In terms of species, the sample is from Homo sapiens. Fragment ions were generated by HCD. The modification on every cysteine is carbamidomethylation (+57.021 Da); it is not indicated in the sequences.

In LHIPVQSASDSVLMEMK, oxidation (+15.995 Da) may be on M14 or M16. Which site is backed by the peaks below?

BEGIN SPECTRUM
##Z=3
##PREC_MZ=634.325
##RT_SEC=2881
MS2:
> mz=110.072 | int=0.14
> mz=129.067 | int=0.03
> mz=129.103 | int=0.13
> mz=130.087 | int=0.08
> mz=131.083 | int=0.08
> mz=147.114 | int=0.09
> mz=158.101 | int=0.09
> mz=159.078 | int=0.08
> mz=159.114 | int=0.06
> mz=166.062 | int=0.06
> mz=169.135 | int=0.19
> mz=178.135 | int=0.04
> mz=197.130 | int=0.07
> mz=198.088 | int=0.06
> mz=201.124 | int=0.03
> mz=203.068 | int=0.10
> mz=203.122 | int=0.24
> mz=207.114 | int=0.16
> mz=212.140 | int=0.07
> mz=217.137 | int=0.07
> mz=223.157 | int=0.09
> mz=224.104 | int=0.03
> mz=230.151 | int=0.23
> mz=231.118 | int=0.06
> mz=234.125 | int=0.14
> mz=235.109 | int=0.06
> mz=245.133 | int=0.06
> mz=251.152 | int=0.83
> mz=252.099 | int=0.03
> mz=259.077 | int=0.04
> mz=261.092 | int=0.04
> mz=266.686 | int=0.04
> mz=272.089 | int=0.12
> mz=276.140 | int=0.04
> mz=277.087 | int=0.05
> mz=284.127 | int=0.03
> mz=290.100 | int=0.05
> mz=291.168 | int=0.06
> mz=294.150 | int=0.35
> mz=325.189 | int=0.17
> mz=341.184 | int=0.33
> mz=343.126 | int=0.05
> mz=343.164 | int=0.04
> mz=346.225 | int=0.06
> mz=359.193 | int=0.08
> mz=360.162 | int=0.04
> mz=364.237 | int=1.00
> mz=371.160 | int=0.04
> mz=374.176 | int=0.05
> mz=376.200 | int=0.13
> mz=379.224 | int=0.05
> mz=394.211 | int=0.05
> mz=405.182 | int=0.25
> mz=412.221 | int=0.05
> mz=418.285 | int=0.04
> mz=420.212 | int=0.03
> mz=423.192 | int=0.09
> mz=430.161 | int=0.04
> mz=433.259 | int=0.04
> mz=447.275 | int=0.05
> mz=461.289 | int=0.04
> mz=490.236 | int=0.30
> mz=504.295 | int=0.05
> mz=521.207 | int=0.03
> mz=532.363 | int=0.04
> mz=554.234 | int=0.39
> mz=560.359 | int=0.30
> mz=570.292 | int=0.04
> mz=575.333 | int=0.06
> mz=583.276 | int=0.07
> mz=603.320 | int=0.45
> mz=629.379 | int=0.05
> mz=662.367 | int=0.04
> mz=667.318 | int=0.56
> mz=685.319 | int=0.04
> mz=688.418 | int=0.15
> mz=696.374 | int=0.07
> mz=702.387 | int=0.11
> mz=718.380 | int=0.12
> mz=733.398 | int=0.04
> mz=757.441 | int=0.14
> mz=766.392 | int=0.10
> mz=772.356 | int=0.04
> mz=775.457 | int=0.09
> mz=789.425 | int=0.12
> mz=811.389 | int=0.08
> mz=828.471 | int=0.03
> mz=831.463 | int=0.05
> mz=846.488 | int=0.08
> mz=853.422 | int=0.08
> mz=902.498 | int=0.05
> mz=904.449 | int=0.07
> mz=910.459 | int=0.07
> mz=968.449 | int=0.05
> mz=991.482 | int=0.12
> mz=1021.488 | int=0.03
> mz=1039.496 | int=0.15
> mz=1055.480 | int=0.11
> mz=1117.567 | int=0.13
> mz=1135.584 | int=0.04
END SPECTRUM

The location is M16: LHIPVQSASDSVLMEM[+15.9949]K. The ions y2 at 294.150 and y3 at 423.192 fit M16 and not M14.

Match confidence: 99%
Explained peaks: b3 (364.237), b2 (251.152), y5 (667.318), y5-CH4SO (603.320), y4 (554.234), y2 (294.150), y4-CH4SO (490.236), b5 (560.359), y3-H2O (405.182), y2-CH4SO (230.151), internal PV-CO (169.135), internal PVQ (325.189), b6 (688.418), b7-H2O (757.441), immonium H (110.072), y1-H2O (129.103), b11-H2O (1117.567), internal SDS-H2O (272.089), y9-CH4SO (991.482), y7-CH4SO (789.425), y9 (1055.480), y6-CH4SO (702.387), y6 (766.392), internal SD (203.068), y1 (147.114), a2 (223.157), b7 (775.457), y3 (423.192), b8 (846.488), y3-CH4SO (359.193), y7 (853.422), y1-NH3 (130.087), internal SA-CO (131.083), internal SA (159.078), y8-CH4SO (904.449), internal LM-CO (217.137), internal PV (197.130), b3-H2O (346.225), internal LM (245.133), y8 (968.449), internal LME (374.176), internal EM[+15.9949] (277.087), internal HIPV (447.275), b7-H2O++ (379.224), internal SDS (290.100), internal PVQS (412.221), a5 (532.363), b11 (1135.584), internal PVQSAS (570.292), y2-H2O (276.140), b4 (461.289), internal EM[+15.9949]-H2O (259.077), internal ME (261.092), b8-H2O (828.471)